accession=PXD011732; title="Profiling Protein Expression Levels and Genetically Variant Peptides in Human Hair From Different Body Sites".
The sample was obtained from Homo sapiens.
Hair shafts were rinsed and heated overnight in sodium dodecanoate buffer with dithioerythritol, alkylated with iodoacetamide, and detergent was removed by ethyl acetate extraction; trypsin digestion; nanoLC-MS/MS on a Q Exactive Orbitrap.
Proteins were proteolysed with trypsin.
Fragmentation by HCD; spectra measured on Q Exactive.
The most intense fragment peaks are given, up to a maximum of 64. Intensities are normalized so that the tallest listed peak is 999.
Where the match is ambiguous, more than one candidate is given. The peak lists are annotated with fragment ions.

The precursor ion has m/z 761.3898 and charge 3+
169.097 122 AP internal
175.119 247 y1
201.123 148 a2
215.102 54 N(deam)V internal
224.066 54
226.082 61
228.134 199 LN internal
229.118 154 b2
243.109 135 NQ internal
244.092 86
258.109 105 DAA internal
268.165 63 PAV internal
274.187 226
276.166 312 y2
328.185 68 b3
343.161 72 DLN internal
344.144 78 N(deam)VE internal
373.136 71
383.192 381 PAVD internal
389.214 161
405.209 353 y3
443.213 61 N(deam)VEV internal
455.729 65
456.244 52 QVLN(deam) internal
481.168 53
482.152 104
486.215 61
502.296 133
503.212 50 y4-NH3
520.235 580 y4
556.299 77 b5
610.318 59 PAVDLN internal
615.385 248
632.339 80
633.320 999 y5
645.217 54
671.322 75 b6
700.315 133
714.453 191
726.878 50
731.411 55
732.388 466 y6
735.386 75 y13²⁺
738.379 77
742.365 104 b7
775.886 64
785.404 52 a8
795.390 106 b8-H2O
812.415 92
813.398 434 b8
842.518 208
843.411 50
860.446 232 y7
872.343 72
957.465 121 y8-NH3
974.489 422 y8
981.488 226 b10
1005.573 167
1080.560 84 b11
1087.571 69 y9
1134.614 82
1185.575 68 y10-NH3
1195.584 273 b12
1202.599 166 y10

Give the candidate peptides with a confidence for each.
LN(deam)VEVDAAPAVDLNQVLN(deam)ETR
Assignment confidence: 95%

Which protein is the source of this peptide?
Keratin, type I cuticular Ha3-II (KRT33B, Q14525), residues 209 to 229.

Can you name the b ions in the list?
b2, b3, b5, b6, b7, b8, b10, b11 and b12.

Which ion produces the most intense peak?
The peak at m/z 633.320 is the ion y5, which here means the last 5 residues (LNETR), charge 1+.